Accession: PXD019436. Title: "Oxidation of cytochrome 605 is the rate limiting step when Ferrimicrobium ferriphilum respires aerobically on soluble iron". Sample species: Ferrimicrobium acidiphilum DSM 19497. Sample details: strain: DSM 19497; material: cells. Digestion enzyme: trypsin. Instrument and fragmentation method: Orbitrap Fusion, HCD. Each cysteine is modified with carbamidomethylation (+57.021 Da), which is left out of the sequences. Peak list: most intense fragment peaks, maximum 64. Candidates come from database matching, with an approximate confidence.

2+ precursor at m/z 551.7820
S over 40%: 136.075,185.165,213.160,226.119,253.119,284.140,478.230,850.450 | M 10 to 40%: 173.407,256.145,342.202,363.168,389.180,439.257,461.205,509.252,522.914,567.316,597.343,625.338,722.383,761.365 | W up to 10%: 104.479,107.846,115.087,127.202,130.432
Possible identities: {"VIEPWPQYA": "99%"}
Modifications: none | Formula: C54H75N11O14 | Bond coverage: 6 of 8 | Neutral mass: 1101.549 Da | Order not shown by the fragments: V1-I2, Y8-A9
What each peak is: Y immonium (136.08); a2 (185.17); b2 (213.16); int. PQ (226.12); y2 (253.12); int. PW-CO (256.15); int. PW (284.14); b3 (342.20); y3-H2O (363.17); int. PQY (389.18); b4 (439.26); y4-NH3 (461.21); y4 (478.23); int. PWPQ (509.25); a5 (597.34); b5 (625.34); b6 (722.38); y6 (761.37); b7 (850.45)